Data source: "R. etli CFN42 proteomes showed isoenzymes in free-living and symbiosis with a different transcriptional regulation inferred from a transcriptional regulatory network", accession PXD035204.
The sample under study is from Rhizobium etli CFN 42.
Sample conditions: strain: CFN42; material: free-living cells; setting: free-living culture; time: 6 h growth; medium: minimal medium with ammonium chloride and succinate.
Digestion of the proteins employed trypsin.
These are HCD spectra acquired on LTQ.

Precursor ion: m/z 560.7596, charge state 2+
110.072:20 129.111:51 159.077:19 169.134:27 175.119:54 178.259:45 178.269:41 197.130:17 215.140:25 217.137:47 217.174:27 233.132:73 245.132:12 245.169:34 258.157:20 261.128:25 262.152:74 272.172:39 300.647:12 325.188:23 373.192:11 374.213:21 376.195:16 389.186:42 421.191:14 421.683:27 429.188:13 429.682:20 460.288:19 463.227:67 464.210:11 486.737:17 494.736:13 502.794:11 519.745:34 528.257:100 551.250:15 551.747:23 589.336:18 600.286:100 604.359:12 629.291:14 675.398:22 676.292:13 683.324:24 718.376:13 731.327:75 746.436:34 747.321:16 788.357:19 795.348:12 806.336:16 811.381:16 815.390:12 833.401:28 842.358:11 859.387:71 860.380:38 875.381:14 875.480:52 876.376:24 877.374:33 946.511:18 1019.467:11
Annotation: 175.119 -> y1+ +R; 460.288 -> y4+ +ALT; 589.336 -> y5+ +E; 718.376 -> y6+ +E; 833.401 -> y7+ +D; 1019.467 -> y9+ +GE; 159.077 -> b2+ +TG; 258.157 -> y2-H2O+; 815.390 -> y7-H2O+
Best hit: TGEDEEALTR
Confidence: probable
PTMs: none
Protein: ATP-dependent Clp protease, ATP-binding subunit protein (clpA, Q2K8Z3)
Precursor neutral mass: 1119.505 Da
Order not shown by the fragments: A7-T9
Further peaks fit a co-eluting peptide: M(+15.99)LQMHSNSR, charge 2, m/z 560.26; its peaks: 261.128 -> b2+; 262.152 -> y2+; 376.195 -> y3+; 389.186 -> b3+; 463.227 -> y4+; 600.286 -> y5+; 731.327 -> y6+; 859.387 -> y7+